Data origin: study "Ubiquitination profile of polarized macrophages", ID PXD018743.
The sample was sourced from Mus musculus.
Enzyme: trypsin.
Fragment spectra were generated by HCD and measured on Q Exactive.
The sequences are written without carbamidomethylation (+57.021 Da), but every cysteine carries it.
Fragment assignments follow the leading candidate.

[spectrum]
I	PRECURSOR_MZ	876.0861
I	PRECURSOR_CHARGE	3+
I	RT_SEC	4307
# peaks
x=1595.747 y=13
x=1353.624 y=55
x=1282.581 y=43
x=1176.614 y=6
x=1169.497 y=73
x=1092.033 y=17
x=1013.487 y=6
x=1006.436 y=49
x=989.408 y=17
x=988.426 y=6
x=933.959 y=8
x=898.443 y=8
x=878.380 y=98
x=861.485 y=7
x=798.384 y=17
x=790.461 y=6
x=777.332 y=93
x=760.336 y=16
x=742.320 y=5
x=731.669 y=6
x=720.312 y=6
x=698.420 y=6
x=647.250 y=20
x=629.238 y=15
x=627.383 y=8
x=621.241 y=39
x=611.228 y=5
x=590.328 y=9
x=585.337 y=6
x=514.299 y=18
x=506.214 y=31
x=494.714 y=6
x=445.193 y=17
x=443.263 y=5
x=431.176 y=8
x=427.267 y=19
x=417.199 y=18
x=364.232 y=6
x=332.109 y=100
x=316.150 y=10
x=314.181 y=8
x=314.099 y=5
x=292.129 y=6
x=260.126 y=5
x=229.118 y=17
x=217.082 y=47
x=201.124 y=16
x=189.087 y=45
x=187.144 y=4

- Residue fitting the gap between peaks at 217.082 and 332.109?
  Observed 115.027, residue mass 115.027, matched to aspartate (D).

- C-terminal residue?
  R = arginine.

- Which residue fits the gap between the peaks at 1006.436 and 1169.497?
  Observed difference: 163.061. Matching residue: tyrosine (Y). Residue mass: 163.063.

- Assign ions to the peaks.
  332.109 -> b3, 878.380 -> y8, 777.332 -> y7, 1169.497 -> y10, 1353.624 -> y12, 1006.436 -> y9, 217.082 -> b2, 189.087 -> a2, 1282.581 -> y11, 621.241 -> y5, 506.214 -> y4, 647.250 -> b6, 427.267 -> LK[GG]A internal, 514.299 -> ASLK[GG] internal, 417.199 -> a4, 989.408 -> y9-17, 445.193 -> b4, 229.118 -> DL internal, 798.384 -> y13^2+, 760.336 -> b7, 201.124 -> LS internal, 629.238 -> b6-18, 1595.747 -> y13, 316.150 -> DLS internal, 590.328 -> K[GG]ALY internal, 431.176 -> y8-17^2+, 898.443 -> y15^2+, 314.181 -> K[GG]A internal, 933.959 -> y16^2+, 1013.487 -> b10-18, 988.426 -> y9-18, 292.129 -> YQ internal, 494.714 -> y9-18^2+, 720.312 -> y6, 443.263 -> SLK[GG] internal, 742.320 -> b7-18, 314.099 -> b3-18

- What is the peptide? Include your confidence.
  SEDLSDIASLK[GG]ALYQTGVDNCGR
Estimated probability: 99%
Next best: none

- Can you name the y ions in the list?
  y4, y5, y6, y7, y8, y9, y10, y11, y12, y13, y15 and y16.

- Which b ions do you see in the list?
  b2, b3, b4, b6 and b7.

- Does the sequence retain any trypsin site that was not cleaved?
  Missed cleavages: none.

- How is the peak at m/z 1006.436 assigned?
  m/z 1006.436, ion y9, the last 9 residues (QTGVDNCGR), charge 1+.